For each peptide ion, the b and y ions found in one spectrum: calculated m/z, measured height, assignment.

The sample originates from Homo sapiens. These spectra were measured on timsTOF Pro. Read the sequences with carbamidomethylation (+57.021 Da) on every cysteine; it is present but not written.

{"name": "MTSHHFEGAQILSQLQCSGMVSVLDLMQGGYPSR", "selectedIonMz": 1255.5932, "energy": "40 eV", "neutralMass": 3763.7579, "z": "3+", "peaks": [[359.204, 735, "y3"], [522.267, 716, "y4"], [579.289, 999, "y5"], [636.310, 980, "y6"], [676.824, 528, "b12^2+"], [720.340, 942, "b13^2+"], [764.369, 264, "y7"], [840.912, 698, "b15^2+"], [895.409, 490, "y8"], [904.941, 942, "b16^2+"], [978.952, 245, "y18^2+"], [1042.982, 226, "y19^2+"], [1122.503, 584, "b20^2+"], [1123.520, 811, "y10"], [1163.553, 980, "y21^2+"], [1236.604, 226, "y11"], [1239.557, 377, "b11"], [1263.611, 811, "y23^2+"], [1352.642, 659, "b12"], [1435.685, 547, "b26^2+"]]}

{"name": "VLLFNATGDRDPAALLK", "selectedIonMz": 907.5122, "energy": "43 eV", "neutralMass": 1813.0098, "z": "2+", "peaks": [[213.160, 999, "b2"], [260.197, 489, "y2"], [326.244, 357, "b3"], [373.281, 102, "y3"], [444.318, 449, "y4"], [473.312, 255, "b4"], [587.355, 836, "b5"], [612.408, 785, "y6"], [883.536, 367, "y8"], [931.488, 387, "b9"], [1055.584, 102, "y10"], [1087.589, 102, "b10"], [1202.616, 245, "b11"], [1341.712, 133, "y13"]]}

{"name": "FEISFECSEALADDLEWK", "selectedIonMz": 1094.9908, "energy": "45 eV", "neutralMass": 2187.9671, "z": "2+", "peaks": [[277.118, 838, "b2"], [333.192, 161, "y2"], [390.202, 999, "b3"], [462.235, 967, "y3"], [477.234, 838, "b4"], [575.319, 532, "y4"], [624.303, 741, "b5"], [690.346, 177, "y5"], [753.345, 419, "b6"], [805.373, 660, "y6"], [876.410, 387, "y7"], [989.494, 354, "y8"], [1189.573, 338, "y10"]]}

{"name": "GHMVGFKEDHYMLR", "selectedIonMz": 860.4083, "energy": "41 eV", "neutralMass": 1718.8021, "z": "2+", "peaks": [[195.088, 486, "b2"], [288.203, 134, "y2"], [326.128, 999, "b3"], [419.243, 190, "y3"], [425.197, 254, "b4"], [482.218, 231, "b5"], [629.286, 278, "b6"], [719.366, 370, "y5"], [757.381, 264, "b7"], [834.393, 180, "y6"], [886.424, 116, "b8"], [963.435, 365, "y7"], [1001.451, 314, "b9"], [1091.530, 199, "y8"], [1138.510, 60, "b10"], [1238.599, 46, "y9"], [1295.620, 106, "y10"], [1394.688, 65, "y11"]]}

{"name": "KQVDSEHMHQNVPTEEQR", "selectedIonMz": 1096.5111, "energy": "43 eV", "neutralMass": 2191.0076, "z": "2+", "peaks": [[432.220, 940, "y3"], [471.256, 215, "b4"], [558.288, 960, "b5"], [759.363, 999, "y6"], [972.474, 470, "y8"], [1092.489, 431, "b9"], [1100.533, 450, "y9"]]}

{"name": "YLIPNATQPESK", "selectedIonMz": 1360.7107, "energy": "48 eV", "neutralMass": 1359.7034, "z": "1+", "peaks": [[588.299, 719, "y5"], [689.346, 421, "y6"], [760.384, 473, "y7"], [901.478, 403, "b8"], [971.479, 631, "y9"], [1127.573, 999, "b10"]]}

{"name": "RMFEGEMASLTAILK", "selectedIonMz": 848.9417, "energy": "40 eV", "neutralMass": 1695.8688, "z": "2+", "peaks": [[260.197, 850, "y2"], [288.149, 492, "b2"], [373.281, 924, "y3"], [435.217, 999, "b3"], [444.318, 656, "y4"], [545.366, 805, "y5"], [564.260, 984, "b4"], [621.281, 507, "b5"], [750.324, 835, "b6"], [952.402, 537, "b8"], [1039.434, 403, "b9"], [1133.623, 313, "y11"], [1152.518, 164, "b10"], [1262.666, 418, "y12"], [1437.687, 492, "b13"]]}

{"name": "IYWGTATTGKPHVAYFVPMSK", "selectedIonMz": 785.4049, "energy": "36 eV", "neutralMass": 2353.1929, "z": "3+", "peaks": [[234.145, 318, "y2"], [277.155, 222, "b2"], [365.185, 208, "y3"], [462.238, 999, "y4"], [463.234, 107, "b3"], [520.255, 173, "b4"], [561.307, 176, "y5"], [621.303, 214, "b5"], [638.331, 162, "y11^2+"], [657.336, 205, "b12^2+"], [692.340, 222, "b6"], [702.379, 173, "y12^2+"], [706.870, 144, "b13^2+"], [708.375, 159, "y6"], [730.890, 217, "y13^2+"], [742.388, 69, "b14^2+"], [781.413, 159, "y14^2+"], [793.388, 139, "b7"], [823.920, 118, "b15^2+"], [831.937, 162, "y15^2+"], [867.456, 191, "y16^2+"], [871.438, 29, "y7"], [897.454, 124, "b16^2+"], [917.980, 326, "y17^2+"], [942.475, 188, "y8"], [946.490, 326, "y18^2+"], [946.988, 485, "b17^2+"], [1039.530, 286, "y19^2+"], [1041.544, 29, "y9"], [1121.062, 66, "y20^2+"], [1178.603, 29, "y10"], [1275.655, 32, "y11"], [1561.820, 147, "y14"]]}

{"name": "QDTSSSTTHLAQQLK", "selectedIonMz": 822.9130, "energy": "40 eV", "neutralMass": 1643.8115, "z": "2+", "peaks": [[260.197, 829, "y2"], [345.140, 500, "b3"], [388.255, 531, "y3"], [432.173, 414, "b4"], [516.314, 425, "y4"], [519.205, 117, "b5"], [587.351, 468, "y5"], [700.435, 999, "y6"], [707.284, 531, "b7"], [808.332, 255, "b8"], [837.494, 276, "y7"], [938.542, 617, "y8"], [945.391, 244, "b9"], [1039.589, 255, "y9"], [1058.475, 425, "b10"], [1126.621, 638, "y10"], [1129.512, 106, "b11"], [1213.654, 287, "y11"], [1257.571, 457, "b12"], [1300.686, 531, "y12"]]}

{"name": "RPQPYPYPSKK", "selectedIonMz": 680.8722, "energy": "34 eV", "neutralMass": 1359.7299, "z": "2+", "peaks": [[254.161, 749, "b2"], [275.208, 350, "y2"], [362.240, 599, "y3"], [459.293, 416, "y4"], [642.336, 999, "b5"], [902.452, 999, "b7"], [1086.537, 433, "b9"], [1214.632, 200, "b10"]]}

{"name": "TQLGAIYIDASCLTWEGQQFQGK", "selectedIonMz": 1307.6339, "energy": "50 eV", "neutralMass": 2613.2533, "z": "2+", "peaks": [[332.193, 999, "y3"], [471.256, 571, "b5"], [479.261, 285, "y4"], [584.340, 583, "b6"], [607.320, 523, "y5"], [747.404, 523, "b7"], [792.400, 380, "y7"], [860.488, 155, "b8"], [921.442, 630, "y8"], [975.515, 642, "b9"], [1046.552, 488, "b10"], [1107.522, 131, "y9"], [1133.584, 274, "b11"], [1208.569, 131, "y10"], [1321.654, 464, "y11"], [1406.698, 119, "b13"], [1481.684, 392, "y12"], [1568.716, 309, "y13"]]}